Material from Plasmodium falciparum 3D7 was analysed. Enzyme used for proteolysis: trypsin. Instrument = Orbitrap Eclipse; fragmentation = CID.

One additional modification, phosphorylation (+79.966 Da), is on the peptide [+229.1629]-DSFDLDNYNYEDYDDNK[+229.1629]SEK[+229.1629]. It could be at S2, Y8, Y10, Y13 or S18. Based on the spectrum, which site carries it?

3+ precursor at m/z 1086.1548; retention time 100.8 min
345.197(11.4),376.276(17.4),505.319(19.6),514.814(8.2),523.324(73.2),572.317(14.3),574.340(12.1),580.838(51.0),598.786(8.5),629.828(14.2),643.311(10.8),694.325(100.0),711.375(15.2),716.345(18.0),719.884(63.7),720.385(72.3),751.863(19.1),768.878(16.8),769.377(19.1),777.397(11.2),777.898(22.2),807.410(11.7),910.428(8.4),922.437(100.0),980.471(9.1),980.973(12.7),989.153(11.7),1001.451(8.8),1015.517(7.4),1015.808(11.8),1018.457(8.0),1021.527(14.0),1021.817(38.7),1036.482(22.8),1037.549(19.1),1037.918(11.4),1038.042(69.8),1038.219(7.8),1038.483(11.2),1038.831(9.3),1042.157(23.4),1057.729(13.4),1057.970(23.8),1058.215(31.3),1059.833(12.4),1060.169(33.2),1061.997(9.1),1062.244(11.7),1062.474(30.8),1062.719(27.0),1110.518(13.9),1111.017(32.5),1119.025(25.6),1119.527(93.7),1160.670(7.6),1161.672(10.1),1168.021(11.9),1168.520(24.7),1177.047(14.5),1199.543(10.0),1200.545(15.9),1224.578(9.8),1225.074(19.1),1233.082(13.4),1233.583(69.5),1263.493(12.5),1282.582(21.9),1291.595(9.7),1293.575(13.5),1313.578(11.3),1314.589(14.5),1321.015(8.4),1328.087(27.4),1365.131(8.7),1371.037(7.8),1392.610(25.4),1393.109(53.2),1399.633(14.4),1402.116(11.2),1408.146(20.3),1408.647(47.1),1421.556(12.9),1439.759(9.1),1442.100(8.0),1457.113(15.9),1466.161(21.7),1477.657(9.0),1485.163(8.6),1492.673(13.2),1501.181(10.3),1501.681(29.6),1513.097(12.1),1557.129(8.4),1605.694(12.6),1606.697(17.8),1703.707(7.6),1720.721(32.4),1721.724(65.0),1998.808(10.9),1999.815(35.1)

S18 fits y5 2+ at 572.317, y6 2+ at 629.828 and b14 at 1998.808; the alternative, Y13, fails to. Judged by y5 2+ at 572.317, y8 2+ at 768.878 and b12 at 1720.721, the fit is to S18 and not to Y10. The fragment evidence, y5 2+ at 572.317, y8 2+ at 768.878 and b12 at 1720.721, agrees with S18 but not with Y8. S18 bears the modification, and the peptide is [+229.1629]-DSFDLDNYNYEDYDDNK[+229.1629]S[+79.9663]EK[+229.1629].

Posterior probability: 99%
Fragment matches: 345.197 (b1) | 376.276 (y1) | 505.319 (y2) | 523.324 (y5-H3PO4 2+) | 572.317 (y5 2+) | 574.340 (y3-H3PO4) | 580.838 (y6-H3PO4 2+) | 629.828 (y6 2+) | 694.325 (b4) | 719.884 (y8-H3PO4 2+) | 720.385 (y8-H3PO4 2+ iso1) | 768.878 (y8 2+) | 769.377 (y8 2+ iso1) | 777.397 (y9-H3PO4 2+) | 807.410 (b5) | 922.437 (b6) | 980.471 (y12-H3PO4 2+) | 980.973 (y12-H3PO4 2+ iso1) | 1036.482 (b7) | 1061.997 (y13-H3PO4 2+) | 1119.025 (y14-H3PO4 2+) | 1160.670 (y6-H3PO4) | 1161.672 (y6-H3PO4 iso1) | 1168.021 (y14 2+) | 1168.520 (y14 2+ iso1) | 1199.543 (b8) | 1233.082 (y16-H3PO4 2+) | 1313.578 (b9) | 1314.589 (b9 iso1) | 1605.694 (b11) | 1606.697 (b11 iso1) | 1703.707 (b12-NH3) | 1720.721 (b12) | 1721.724 (b12 iso1) | 1998.808 (b14)